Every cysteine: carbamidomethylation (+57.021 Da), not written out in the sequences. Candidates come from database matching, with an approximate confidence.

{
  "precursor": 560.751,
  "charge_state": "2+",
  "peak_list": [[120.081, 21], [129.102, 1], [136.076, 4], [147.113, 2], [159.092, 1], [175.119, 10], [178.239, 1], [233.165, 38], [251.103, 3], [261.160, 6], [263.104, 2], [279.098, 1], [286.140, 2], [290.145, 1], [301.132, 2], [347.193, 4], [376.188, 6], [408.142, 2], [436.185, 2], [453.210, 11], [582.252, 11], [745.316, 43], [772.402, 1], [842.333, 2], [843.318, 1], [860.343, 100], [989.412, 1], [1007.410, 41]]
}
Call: LFDYEYDR
Reliability: 0.99
Modifications: none | Bond coverage: 7 of 7 | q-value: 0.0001 | Residues whose order the peaks leave open: none
Fragment ions:
m/z 120.081: imm(F)
m/z 136.076: imm(Y)
m/z 175.119: y(1)
m/z 233.165: a(2)
m/z 251.103: internal-DY-CO
m/z 261.160: b(2)
m/z 263.104: internal-FD
m/z 279.098: internal-DY
m/z 290.145: y(2)
m/z 376.188: b(3)
m/z 408.142: internal-DYE
m/z 436.185: y(3)-NH3
m/z 453.210: y(3)
m/z 582.252: y(4)
m/z 745.316: y(5)
m/z 842.333: y(6)-H2O
m/z 843.318: y(6)-NH3
m/z 860.343: y(6)
m/z 1007.410: y(7)

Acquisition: Species in the dataset: Spodoptera frugiperda and Trichoplusia ni. Digestion of the proteins employed trypsin. The software merged each recognised isotope cluster into one peak at charge 1.